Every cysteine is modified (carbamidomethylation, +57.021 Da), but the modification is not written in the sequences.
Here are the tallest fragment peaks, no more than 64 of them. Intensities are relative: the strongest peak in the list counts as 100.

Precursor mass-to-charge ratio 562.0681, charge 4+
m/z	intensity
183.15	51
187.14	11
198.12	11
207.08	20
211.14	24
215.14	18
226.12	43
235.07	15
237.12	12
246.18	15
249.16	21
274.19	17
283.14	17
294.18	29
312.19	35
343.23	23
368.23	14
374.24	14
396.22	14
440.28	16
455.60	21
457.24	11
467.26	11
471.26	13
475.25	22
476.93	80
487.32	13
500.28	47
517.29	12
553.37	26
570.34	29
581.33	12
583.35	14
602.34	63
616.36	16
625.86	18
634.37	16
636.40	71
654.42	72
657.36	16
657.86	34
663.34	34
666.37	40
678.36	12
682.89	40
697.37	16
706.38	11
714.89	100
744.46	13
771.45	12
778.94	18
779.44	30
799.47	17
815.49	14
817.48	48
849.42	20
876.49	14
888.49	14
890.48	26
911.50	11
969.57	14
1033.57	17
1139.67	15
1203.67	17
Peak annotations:
246.18 → y2
374.24 → y4
487.32 → y5
616.36 → y6
744.46 → y7
815.49 → y8
1033.57 → y10
517.29 → y10++
1203.67 → y12
602.34 → y12++
666.37 → y13++
714.89 → y14++
476.93 → y14+++
706.38 → y20+++
343.23 → b3
440.28 → b4
553.37 → b5
654.42 → b6
817.48 → b7
969.57 → y10-CH4SO
1139.67 → y12-CH4SO
570.34 → y12-CH4SO++
657.36 → y13-H2O++
657.86 → y13-NH3++
682.89 → y14-CH4SO++
636.40 → b6-H2O
799.47 → b7-H2O
183.15 → PI-CO internal
187.14 → LT-CO internal
198.12 → PQ-CO internal
211.14 → PI internal
215.14 → LT internal
226.12 → PQ internal
283.14 → PQG internal
294.18 → LTP-H2O internal
312.19 → LTP internal
396.22 → PQGL internal
467.26 → PQGLA internal
475.25 → PITY internal
Peptide call: KLTPITYPQGLAM(ox)AKEIGAVK
How sure: 0.99
Monoisotopic mass: 2244.2552 Da
Mass error: -5.3 ppm
Bond coverage: 15 of 20
Measured neutral mass: 2244.243 Da
Order taken from the database: L2-T3, G10-L11, A12-M13, G18-A19, V20-K21

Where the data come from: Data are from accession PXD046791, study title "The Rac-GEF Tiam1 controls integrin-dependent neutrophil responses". Species: Mus musculus. The proteins were cleaved with trypsin. The fragmentation method was HCD, and the measurements were made on Orbitrap Fusion Lumos.